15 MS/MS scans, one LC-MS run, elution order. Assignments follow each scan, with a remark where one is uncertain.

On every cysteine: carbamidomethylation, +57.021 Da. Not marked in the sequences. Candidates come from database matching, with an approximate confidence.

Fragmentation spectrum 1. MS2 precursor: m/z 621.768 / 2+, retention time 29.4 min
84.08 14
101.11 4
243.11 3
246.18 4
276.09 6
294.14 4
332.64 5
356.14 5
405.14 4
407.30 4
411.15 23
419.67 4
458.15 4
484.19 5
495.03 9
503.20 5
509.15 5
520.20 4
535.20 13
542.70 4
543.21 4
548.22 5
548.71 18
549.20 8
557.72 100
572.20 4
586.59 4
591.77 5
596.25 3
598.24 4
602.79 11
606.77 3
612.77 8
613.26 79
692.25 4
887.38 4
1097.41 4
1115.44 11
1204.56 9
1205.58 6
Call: not identified

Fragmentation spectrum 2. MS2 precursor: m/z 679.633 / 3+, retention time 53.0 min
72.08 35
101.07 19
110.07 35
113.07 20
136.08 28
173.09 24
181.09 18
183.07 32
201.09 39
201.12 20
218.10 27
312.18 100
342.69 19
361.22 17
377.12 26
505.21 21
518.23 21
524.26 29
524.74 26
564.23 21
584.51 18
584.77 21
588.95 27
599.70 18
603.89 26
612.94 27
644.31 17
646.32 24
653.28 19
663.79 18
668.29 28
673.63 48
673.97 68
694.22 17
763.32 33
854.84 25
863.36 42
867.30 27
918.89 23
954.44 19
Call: unknown

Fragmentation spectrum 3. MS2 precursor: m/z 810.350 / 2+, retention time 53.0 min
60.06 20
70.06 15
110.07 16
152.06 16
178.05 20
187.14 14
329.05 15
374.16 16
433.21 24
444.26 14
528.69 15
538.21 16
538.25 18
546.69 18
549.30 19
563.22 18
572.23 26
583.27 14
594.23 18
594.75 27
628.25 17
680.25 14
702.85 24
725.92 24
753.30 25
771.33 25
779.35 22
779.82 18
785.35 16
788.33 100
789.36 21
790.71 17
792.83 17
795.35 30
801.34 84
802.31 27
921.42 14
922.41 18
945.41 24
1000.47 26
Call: IFGDLDNEESTVSR + a calcium ion in place of two protons (+37.947 Da) (site open)
Certainty: low
Lower-ranked matches: none close
Fragment ions:
60.06 20 none
70.06 15 none
110.07 16 none
152.06 16 none
178.05 20 none
187.14 14 none
329.05 15 none
374.16 16 none
433.21 24 b4
444.26 14 y4-H2O
528.69 15 y9-H2O++
538.21 16 none
538.25 18 none
546.69 18 none
549.30 19 y5
563.22 18 none
572.23 26 none
583.27 14 none
594.23 18 none
594.75 27 none
628.25 17 none
680.25 14 none
702.85 24 none
725.92 24 none
753.30 25 none
771.33 25 none
779.35 22 none
779.82 18 none
785.35 16 none
788.33 100 none
789.36 21 none
790.71 17 none
792.83 17 none
795.35 30 none
801.34 84 precursor-H2O++
802.31 27 none
921.42 14 y8
922.41 18 none
945.41 24 none
1000.47 26 none

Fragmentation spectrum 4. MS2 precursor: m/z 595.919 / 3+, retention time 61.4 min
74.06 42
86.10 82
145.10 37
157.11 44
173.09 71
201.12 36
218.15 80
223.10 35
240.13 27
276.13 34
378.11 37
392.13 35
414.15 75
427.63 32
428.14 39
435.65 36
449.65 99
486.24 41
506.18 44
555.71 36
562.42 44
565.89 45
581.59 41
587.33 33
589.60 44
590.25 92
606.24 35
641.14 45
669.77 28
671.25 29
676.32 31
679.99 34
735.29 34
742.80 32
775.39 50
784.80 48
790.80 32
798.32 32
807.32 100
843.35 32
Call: TAEQEADDIVEEAEAK, carrying a calcium ion in place of two protons (+37.947 Da) at an undetermined site
Certainty: low
Lower-ranked matches: none close
Fragment ions:
74.06 42 none
86.10 82 L/I immonium
145.10 37 a2
157.11 44 none
173.09 71 b2
201.12 36 y2-NH3
218.15 80 y2
223.10 35 none
240.13 27 none
276.13 34 none
378.11 37 none
392.13 35 none
414.15 75 none
427.63 32 none
428.14 39 none
435.65 36 none
449.65 99 none
486.24 41 none
506.18 44 none
555.71 36 none
562.42 44 none
565.89 45 none
581.59 41 none
587.33 33 none
589.60 44 none
590.25 92 precursor-NH3+++
606.24 35 none
641.14 45 none
669.77 28 y12-H2O++
671.25 29 none
676.32 31 y6
679.99 34 none
735.29 34 none
742.80 32 y13++
775.39 50 y7
784.80 48 none
790.80 32 none
798.32 32 y14-H2O++
807.32 100 y14++
843.35 32 none

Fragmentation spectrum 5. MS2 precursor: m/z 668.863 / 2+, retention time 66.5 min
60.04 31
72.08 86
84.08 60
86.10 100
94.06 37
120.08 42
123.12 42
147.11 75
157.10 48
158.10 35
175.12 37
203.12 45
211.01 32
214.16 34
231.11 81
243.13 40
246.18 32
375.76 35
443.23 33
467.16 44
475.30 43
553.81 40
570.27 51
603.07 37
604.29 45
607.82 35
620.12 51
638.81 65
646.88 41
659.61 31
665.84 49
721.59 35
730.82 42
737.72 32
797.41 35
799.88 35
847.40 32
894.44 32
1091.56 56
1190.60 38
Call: not identified

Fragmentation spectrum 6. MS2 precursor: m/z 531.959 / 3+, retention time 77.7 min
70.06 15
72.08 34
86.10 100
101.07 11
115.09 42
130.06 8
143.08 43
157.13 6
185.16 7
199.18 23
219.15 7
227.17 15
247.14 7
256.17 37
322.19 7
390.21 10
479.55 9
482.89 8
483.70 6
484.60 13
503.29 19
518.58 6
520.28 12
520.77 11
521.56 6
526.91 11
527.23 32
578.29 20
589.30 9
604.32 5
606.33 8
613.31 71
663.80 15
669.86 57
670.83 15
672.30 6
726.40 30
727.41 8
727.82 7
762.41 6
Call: unidentified

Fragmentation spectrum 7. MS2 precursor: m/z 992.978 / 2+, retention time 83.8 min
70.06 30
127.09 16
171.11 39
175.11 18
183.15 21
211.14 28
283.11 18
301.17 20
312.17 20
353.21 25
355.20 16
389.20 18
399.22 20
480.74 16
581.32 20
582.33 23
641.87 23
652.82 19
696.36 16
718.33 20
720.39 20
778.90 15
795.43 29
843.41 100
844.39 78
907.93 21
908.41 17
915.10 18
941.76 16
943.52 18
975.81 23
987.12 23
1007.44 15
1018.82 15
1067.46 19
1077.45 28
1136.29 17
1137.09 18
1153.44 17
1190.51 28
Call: AVEPLADVLEDDDVDS(fo)VR
Certainty: very low
Lower-ranked matches: none close
Fragment ions:
70.06 30 P immonium
127.09 16 none
171.11 39 b2
175.11 18 none
183.15 21 none
211.14 28 none
283.11 18 none
301.17 20 none
312.17 20 none
353.21 25 none
355.20 16 none
389.20 18 none
399.22 20 none
480.74 16 none
581.32 20 b6
582.33 23 none
641.87 23 none
652.82 19 none
696.36 16 b7
718.33 20 y6
720.39 20 none
778.90 15 none
795.43 29 b8
843.41 100 y15++
844.39 78 none
907.93 21 y16++
908.41 17 none
915.10 18 none
941.76 16 none
943.52 18 none
975.81 23 none
987.12 23 none
1007.44 15 none
1018.82 15 none
1067.46 19 none
1077.45 28 y9
1136.29 17 none
1137.09 18 none
1153.44 17 none
1190.51 28 y10

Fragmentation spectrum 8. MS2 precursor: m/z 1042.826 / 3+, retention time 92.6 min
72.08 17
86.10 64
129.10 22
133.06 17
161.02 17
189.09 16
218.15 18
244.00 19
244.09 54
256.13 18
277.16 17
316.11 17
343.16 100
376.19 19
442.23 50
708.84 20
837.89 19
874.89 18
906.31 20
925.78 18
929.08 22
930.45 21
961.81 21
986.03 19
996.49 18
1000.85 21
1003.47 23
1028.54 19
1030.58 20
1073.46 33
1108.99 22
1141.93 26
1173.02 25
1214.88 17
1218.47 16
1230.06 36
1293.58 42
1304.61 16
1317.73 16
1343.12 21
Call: DQVVVQIEAPGLEGTVGAQDDETPQFFAK, carrying a calcium ion in place of two protons (+37.947 Da) at an undetermined site
Certainty: low
Lower-ranked matches: none close
Fragment ions:
72.08 17 V immonium
86.10 64 L/I immonium
129.10 22 y1-H2O
133.06 17 none
161.02 17 none
189.09 16 none
218.15 18 y2
244.00 19 none
244.09 54 b2
256.13 18 none
277.16 17 none
316.11 17 none
343.16 100 b3
376.19 19 none
442.23 50 b4
708.84 20 none
837.89 19 none
874.89 18 y16++
906.31 20 none
925.78 18 none
929.08 22 none
930.45 21 none
961.81 21 none
986.03 19 none
996.49 18 none
1000.85 21 none
1003.47 23 none
1028.54 19 none
1030.58 20 none
1073.46 33 none
1108.99 22 none
1141.93 26 none
1173.02 25 y22++
1214.88 17 none
1218.47 16 y10-NH3
1230.06 36 none
1293.58 42 y24++
1304.61 16 none
1317.73 16 none
1343.12 21 y25++

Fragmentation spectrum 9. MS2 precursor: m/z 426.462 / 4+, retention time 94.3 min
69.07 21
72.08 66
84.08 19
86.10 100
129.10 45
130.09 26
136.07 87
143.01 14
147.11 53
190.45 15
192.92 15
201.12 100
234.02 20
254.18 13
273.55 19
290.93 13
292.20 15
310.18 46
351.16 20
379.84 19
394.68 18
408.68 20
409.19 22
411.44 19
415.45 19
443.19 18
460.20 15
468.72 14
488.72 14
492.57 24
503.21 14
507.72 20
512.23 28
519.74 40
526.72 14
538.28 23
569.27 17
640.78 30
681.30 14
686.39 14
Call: DILETVGHYVDIYK with a potassium ion in place of a proton (+37.956 Da); the site is not settled
Certainty: low
Lower-ranked matches: none close
Fragment ions:
69.07 21 none
72.08 66 V immonium
84.08 19 K-NH3 immonium
86.10 100 L/I immonium
129.10 45 y1-H2O
130.09 26 y1-NH3
136.07 87 Y immonium
143.01 14 none
147.11 53 y1
190.45 15 none
192.92 15 none
201.12 100 internal TV
234.02 20 none
254.18 13 none
273.55 19 none
290.93 13 none
292.20 15 none
310.18 46 y2
351.16 20 none
379.84 19 none
394.68 18 none
408.68 20 none
409.19 22 none
411.44 19 none
415.45 19 none
443.19 18 b8-H2O++
460.20 15 none
468.72 14 none
488.72 14 none
492.57 24 none
503.21 14 none
507.72 20 none
512.23 28 none
519.74 40 none
526.72 14 none
538.28 23 y4
569.27 17 none
640.78 30 b11++
681.30 14 none
686.39 14 none

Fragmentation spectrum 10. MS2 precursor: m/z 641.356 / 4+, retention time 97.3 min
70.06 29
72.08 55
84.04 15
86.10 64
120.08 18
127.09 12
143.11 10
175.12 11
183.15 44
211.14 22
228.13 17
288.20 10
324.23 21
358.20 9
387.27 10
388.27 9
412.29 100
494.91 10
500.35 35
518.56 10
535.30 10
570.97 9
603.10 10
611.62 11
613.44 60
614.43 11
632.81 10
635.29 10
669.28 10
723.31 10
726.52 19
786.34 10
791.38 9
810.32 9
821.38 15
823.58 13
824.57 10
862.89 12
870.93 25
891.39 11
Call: (carb)-TGTFTVKAGAGPHGEEGVPLLIVLR
Certainty: very low
Lower-ranked matches: TGTFTVK(carb)AGAGPHGEEGVPLLIVLR (very low)
Fragment ions (top candidate):
70.06 29 P immonium
72.08 55 V immonium
84.04 15 none
86.10 64 L/I immonium
120.08 18 F immonium
127.09 12 none
143.11 10 none
175.12 11 y1
183.15 44 internal PL-CO
211.14 22 internal PL
228.13 17 none
288.20 10 y2
324.23 21 internal PLL
358.20 9 none
387.27 10 y3
388.27 9 none
412.29 100 y7++
494.91 10 none
500.35 35 y4
518.56 10 none
535.30 10 none
570.97 9 none
603.10 10 none
611.62 11 none
613.44 60 y5
614.43 11 none
632.81 10 none
635.29 10 none
669.28 10 none
723.31 10 none
726.52 19 y6
786.34 10 none
791.38 9 none
810.32 9 none
821.38 15 none
823.58 13 y7
824.57 10 none
862.89 12 none
870.93 25 none
891.39 11 none

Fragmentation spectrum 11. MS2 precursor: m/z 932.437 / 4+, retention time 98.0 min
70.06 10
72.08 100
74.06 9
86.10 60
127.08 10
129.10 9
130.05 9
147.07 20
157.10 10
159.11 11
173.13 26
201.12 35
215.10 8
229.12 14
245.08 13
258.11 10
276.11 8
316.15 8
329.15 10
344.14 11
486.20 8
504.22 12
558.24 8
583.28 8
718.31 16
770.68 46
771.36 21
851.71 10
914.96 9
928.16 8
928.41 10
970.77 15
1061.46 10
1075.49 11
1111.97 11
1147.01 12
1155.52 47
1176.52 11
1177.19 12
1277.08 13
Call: VTDGMDVVEDIGSVPTDSNDKPVSDVVLESVDVEQ, carrying a calcium ion in place of two protons (+37.947 Da) at an undetermined site
Certainty: low
Lower-ranked matches: none close
Fragment ions:
70.06 10 P immonium
72.08 100 V immonium
74.06 9 none
86.10 60 L/I immonium
127.08 10 none
129.10 9 none
130.05 9 y1-NH3
147.07 20 y1
157.10 10 none
159.11 11 none
173.13 26 a2
201.12 35 b2
215.10 8 internal DV
229.12 14 internal VE
245.08 13 internal ED
258.11 10 y2-H2O
276.11 8 y2
316.15 8 b3
329.15 10 none
344.14 11 none
486.20 8 b5-H2O
504.22 12 b5
558.24 8 none
583.28 8 none
718.31 16 b7
770.68 46 none
771.36 21 none
851.71 10 none
914.96 9 none
928.16 8 precursor-NH3++++
928.41 10 b9-H2O
970.77 15 none
1061.46 10 b10
1075.49 11 none
1111.97 11 none
1147.01 12 y21-NH3++
1155.52 47 y21++
1176.52 11 none
1177.19 12 none
1277.08 13 y24++

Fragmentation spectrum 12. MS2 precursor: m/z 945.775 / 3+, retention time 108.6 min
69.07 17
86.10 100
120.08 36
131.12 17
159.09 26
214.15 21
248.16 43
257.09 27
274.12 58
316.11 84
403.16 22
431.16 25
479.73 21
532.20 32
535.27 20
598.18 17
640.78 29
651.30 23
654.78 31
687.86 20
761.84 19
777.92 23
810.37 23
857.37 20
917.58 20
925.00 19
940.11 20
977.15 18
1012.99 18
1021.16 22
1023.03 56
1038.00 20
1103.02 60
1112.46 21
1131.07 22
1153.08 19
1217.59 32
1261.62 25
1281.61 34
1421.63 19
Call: LCEEVCPVDAILLTQNFEFTADTK, carrying a sodium ion in place of a proton (+21.982 Da) at an undetermined site
Certainty: low
Lower-ranked matches: none close
Fragment ions:
69.07 17 none
86.10 100 L/I immonium
120.08 36 F immonium
131.12 17 none
159.09 26 none
214.15 21 none
248.16 43 y2
257.09 27 none
274.12 58 b2
316.11 84 none
403.16 22 b3
431.16 25 none
479.73 21 y8++
532.20 32 b4
535.27 20 y5
598.18 17 none
640.78 29 none
651.30 23 y11++
654.78 31 none
687.86 20 none
761.84 19 none
777.92 23 none
810.37 23 none
857.37 20 none
917.58 20 none
925.00 19 none
940.11 20 precursor-NH3+++
977.15 18 none
1012.99 18 none
1021.16 22 none
1023.03 56 none
1038.00 20 none
1103.02 60 y19++
1112.46 21 none
1131.07 22 none
1153.08 19 none
1217.59 32 none
1261.62 25 none
1281.61 34 y22++
1421.63 19 b12

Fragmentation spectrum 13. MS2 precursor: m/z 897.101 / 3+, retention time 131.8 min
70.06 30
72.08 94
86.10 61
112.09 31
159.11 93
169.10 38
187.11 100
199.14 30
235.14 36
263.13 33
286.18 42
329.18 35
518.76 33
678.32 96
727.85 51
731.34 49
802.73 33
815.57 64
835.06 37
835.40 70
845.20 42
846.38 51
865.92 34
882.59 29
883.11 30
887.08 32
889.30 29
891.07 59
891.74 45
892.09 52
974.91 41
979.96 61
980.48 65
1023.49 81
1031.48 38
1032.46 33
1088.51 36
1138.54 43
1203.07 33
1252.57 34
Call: SVVQTLLEQGFDVYLIDWGEPSR and a calcium ion in place of two protons (+37.947 Da), position not fixed by the fragments
Certainty: low
Lower-ranked matches: none close
Fragment ions:
70.06 30 P immonium
72.08 94 V immonium
86.10 61 L/I immonium
112.09 31 R-NH3 immonium
159.11 93 a2
169.10 38 b2-H2O
187.11 100 b2
199.14 30 none
235.14 36 none
263.13 33 none
286.18 42 b3
329.18 35 internal VQT
518.76 33 none
678.32 96 none
727.85 51 none
731.34 49 y6
802.73 33 none
815.57 64 none
835.06 37 y21+++
835.40 70 y21+++ 13C
845.20 42 none
846.38 51 y7
865.92 34 none
882.59 29 none
883.11 30 none
887.08 32 none
889.30 29 none
891.07 59 none
891.74 45 none
892.09 52 none
974.91 41 y16++
979.96 61 none
980.48 65 none
1023.49 81 none
1031.48 38 y17++
1032.46 33 none
1088.51 36 none
1138.54 43 y19++
1203.07 33 none
1252.57 34 none

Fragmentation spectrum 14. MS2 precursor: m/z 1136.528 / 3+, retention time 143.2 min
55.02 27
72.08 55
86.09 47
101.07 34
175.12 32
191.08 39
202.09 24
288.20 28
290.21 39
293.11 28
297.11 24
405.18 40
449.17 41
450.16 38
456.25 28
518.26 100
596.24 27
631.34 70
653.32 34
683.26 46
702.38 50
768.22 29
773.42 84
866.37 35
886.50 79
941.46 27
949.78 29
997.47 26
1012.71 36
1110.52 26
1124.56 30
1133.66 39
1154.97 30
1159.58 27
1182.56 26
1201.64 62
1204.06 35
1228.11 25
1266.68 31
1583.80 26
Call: DAFDAYADIFATDVAEM(ox)QDVSDLLAAIDDLR via the M+2 peak
Certainty: medium
Lower-ranked matches: DAFDAYADIFATDVAEM(ox)Q(deam)DVSDLLAAIDDLR via the M+1 peak (very low)
Fragment ions (top candidate):
55.02 27 none
72.08 55 V immonium
86.09 47 L/I immonium
101.07 34 Q immonium
175.12 32 none
191.08 39 none
202.09 24 none
288.20 28 y2
290.21 39 none
293.11 28 none
297.11 24 none
405.18 40 internal AFDA
449.17 41 b4
450.16 38 none
456.25 28 none
518.26 100 y4
596.24 27 none
631.34 70 y5
653.32 34 none
683.26 46 b6
702.38 50 y6
768.22 29 none
773.42 84 y7
866.37 35 none
886.50 79 y8
941.46 27 none
949.78 29 none
997.47 26 none
1012.71 36 none
1110.52 26 none
1124.56 30 none
1133.66 39 none
1154.97 30 none
1159.58 27 none
1182.56 26 none
1201.64 62 y11
1204.06 35 y22-NH3++
1228.11 25 none
1266.68 31 none
1583.80 26 none

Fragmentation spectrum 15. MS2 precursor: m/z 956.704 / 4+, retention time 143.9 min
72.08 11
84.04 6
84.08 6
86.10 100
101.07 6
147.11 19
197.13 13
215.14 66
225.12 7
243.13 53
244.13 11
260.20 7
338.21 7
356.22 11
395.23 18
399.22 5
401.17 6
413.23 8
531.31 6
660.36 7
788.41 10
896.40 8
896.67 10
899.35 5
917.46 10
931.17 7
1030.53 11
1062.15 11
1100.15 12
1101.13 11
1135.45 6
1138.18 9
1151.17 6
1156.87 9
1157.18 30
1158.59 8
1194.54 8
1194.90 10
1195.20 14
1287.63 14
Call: ELLGLDDIDDILGQIDEAAEM(ox)NVEQLEQEAEAIK with a potassium ion in place of a proton (+37.956 Da); the site is not settled
Certainty: low
Lower-ranked matches: none close
Fragment ions:
72.08 11 V immonium
84.04 6 E-H2O immonium
84.08 6 K-NH3 immonium
86.10 100 L/I immonium
101.07 6 Q immonium
147.11 19 y1
197.13 13 none
215.14 66 a2
225.12 7 b2-H2O
243.13 53 b2
244.13 11 none
260.20 7 y2
338.21 7 b3-H2O
356.22 11 b3
395.23 18 b4-H2O
399.22 5 none
401.17 6 internal GLDD
413.23 8 b4
531.31 6 y5
660.36 7 y6
788.41 10 y7
896.40 8 none
896.67 10 none
899.35 5 none
917.46 10 y8
931.17 7 none
1030.53 11 y9
1062.15 11 none
1100.15 12 none
1101.13 11 none
1135.45 6 none
1138.18 9 none
1151.17 6 none
1156.87 9 none
1157.18 30 none
1158.59 8 y10
1194.54 8 none
1194.90 10 none
1195.20 14 none
1287.63 14 y11

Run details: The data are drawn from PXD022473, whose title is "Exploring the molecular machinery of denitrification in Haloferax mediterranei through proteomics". organism=Haloferax mediterranei ATCC 33500. Conditions of this sample: strain: R-4 (ATCC 33500); material: membrane fraction (detergent micelles); genotype: wild type; treatment: anaerobic with 50 mM nitrate (denitrifying); time: 6 days anaerobic incubation; medium: 20% salt water with 0.5% yeast extract; extract: Triton X-100 solubilised membrane proteins; method: reversed-phase peptide LC, positive ESI QTOF, Auto MS/MS. Digestion protease: trypsin. The fragments were produced by CID.